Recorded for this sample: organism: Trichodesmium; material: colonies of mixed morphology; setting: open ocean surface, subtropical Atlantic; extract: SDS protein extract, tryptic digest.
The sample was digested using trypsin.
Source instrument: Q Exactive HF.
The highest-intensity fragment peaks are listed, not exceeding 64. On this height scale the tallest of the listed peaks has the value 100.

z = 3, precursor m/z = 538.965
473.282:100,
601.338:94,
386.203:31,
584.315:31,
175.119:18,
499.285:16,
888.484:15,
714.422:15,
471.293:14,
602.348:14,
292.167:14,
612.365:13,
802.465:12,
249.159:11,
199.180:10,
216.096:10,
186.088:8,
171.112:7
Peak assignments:
- 175.119: y1
- 473.282: y4
- 601.338: y5
- 714.422: y6
- 888.484: y8
- 171.112: b2
- 386.203: b4
- 499.285: b5
- 612.365: b6
- 584.315: y5-NH3
- 471.293: a5
- 186.088: int(QG)
- 216.096: int(SQ)
Assignment: IGSQIIDSSLQGQLR, 0.99
Modifications: none; Formula: C68H119N21O24; Monoisotopic mass: 1613.8737 Da; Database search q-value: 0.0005; Measured neutral mass: 1613.873 Da; Residues whose order the peaks leave open: I1-G2, S3-Q4, G12-L14